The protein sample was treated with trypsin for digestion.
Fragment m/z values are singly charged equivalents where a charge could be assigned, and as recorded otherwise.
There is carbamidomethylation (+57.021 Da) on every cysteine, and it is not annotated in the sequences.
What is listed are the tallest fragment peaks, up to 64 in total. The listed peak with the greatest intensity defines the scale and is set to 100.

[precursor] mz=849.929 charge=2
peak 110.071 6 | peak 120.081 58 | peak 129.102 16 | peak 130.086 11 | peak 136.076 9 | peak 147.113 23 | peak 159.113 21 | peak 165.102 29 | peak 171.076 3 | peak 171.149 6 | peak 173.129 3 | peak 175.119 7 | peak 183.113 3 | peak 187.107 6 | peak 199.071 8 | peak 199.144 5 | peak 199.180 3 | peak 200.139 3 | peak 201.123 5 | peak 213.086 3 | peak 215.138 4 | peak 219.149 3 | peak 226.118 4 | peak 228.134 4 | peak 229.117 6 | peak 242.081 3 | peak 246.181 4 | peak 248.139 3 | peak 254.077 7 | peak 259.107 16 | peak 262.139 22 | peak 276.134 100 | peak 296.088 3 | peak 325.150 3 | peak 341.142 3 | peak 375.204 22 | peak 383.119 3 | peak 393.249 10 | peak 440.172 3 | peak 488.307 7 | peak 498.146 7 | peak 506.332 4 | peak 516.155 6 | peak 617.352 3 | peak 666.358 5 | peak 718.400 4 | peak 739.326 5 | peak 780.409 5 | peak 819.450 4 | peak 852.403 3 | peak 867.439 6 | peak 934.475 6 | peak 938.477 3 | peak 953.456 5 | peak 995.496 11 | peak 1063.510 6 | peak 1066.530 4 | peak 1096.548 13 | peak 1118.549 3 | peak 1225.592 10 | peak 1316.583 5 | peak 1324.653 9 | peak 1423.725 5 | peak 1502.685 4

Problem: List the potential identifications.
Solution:
- FQVVETGASNCIFVK, near certain

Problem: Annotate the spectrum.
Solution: 120.081 (immonium F), 129.102 (y1-18), 130.086 (y1-17), 147.113 (y1), 171.149 (int VV-28), 199.144 (int VV), 200.139 (int QV-28), 201.123 (int VE-28), 228.134 (int QV), 229.117 (int VE), 246.181 (y2), 248.139 (a2), 259.107 (b2-17), 276.134 (b2), 375.204 (b3), 393.249 (y3), 506.332 (y4), 666.358 (y5), 780.409 (y6), 867.439 (y7), 938.477 (y8), 995.496 (y9), 1096.548 (y10), 1225.592 (y11), 1324.653 (y12), 1423.725 (y13)